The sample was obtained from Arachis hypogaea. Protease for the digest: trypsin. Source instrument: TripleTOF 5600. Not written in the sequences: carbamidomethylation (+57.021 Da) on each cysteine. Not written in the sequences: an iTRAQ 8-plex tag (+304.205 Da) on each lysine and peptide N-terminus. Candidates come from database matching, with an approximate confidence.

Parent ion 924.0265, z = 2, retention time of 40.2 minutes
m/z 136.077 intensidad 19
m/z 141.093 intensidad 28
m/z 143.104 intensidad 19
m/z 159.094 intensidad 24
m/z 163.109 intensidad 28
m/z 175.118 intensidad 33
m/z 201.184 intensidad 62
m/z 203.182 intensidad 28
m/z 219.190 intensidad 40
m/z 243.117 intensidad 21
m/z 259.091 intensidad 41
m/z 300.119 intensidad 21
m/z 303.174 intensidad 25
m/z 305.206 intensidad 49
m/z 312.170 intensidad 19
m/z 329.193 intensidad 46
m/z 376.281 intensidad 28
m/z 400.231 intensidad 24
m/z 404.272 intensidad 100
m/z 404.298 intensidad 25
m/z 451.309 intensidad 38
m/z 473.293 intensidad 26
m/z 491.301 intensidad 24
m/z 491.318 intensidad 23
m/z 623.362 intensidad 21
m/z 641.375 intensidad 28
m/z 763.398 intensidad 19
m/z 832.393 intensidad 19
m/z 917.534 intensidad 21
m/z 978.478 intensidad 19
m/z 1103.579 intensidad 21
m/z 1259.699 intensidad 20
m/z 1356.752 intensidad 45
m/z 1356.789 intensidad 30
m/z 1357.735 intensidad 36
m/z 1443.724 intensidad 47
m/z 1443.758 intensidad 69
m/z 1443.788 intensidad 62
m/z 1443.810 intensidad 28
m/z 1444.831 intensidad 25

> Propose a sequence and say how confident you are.
VSPGVWYLQLAPGR - 99%

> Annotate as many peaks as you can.
| m/z | ion |
|---|---|
| 175.118 | y1 |
| 329.193 | y3 |
| 400.231 | y4 |
| 641.375 | y6 |
| 917.534 | y8 |
| 1103.579 | y9 |
| 1259.699 | y11 |
| 1356.752 | y12 |
| 1443.788 | y13 |
| 491.318 | b2 |
| 312.170 | y3-NH3 |
| 473.293 | b2-H2O |
| 376.281 | a1 |
| 136.077 | imm(Y) |
| 159.094 | imm(W) |